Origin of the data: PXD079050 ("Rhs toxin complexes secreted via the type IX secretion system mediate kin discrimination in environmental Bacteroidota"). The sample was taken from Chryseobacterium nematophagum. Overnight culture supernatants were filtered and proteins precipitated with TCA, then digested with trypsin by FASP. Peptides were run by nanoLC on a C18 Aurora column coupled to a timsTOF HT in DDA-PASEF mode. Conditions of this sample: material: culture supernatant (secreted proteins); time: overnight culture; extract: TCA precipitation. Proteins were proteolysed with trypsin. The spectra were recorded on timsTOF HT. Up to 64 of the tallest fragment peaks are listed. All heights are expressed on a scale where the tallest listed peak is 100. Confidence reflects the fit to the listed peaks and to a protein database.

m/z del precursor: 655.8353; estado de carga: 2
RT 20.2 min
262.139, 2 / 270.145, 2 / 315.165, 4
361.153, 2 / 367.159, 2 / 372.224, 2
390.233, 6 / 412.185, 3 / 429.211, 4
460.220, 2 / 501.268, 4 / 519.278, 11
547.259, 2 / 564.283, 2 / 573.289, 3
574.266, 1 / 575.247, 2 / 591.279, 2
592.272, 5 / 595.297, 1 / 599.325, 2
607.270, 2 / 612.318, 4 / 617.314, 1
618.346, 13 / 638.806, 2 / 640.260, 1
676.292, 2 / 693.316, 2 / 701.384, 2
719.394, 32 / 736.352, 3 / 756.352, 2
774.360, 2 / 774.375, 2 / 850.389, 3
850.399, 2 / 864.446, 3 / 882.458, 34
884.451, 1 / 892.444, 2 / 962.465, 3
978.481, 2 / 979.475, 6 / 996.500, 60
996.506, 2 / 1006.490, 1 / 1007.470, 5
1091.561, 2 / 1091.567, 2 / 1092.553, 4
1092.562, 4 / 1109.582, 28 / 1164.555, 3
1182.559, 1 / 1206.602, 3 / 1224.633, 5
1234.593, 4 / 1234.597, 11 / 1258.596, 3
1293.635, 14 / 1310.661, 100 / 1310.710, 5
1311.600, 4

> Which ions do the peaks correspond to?
262.139 y2 +DK; 390.233 y3 +K; 519.278 y4 +E; 618.346 y5 +V; 719.394 y6 +T; 882.458 y7 +Y; 996.500 y8 +N; 1109.582 y9 +I; 612.318 y10^2+ +N; 315.165 b3 +SNI; 429.211 b4 +N; 592.272 b5 +Y; 693.316 b6 +T; 1164.555 b10; 372.224 y3-H2O; 501.268 y4-H2O; 701.384 y6-H2O; 864.446 y7-H2O; 978.481 y8-H2O; 979.475 y8-NH3; 1091.567 y9-H2O; 1092.553 y9-NH3; 1206.602 y10-NH3; 412.185 b4-NH3; 574.266 b5-H2O; 575.247 b5-NH3; 676.292 b6-NH3; 774.375 b7-H2O; 1310.661 precursor

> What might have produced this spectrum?
SNINYTVEKDK, firm

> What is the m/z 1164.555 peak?
The ion b10 gives the peak at m/z 1164.555; it corresponds to the first 10 residues (SNINYTVEKD), charge 1+.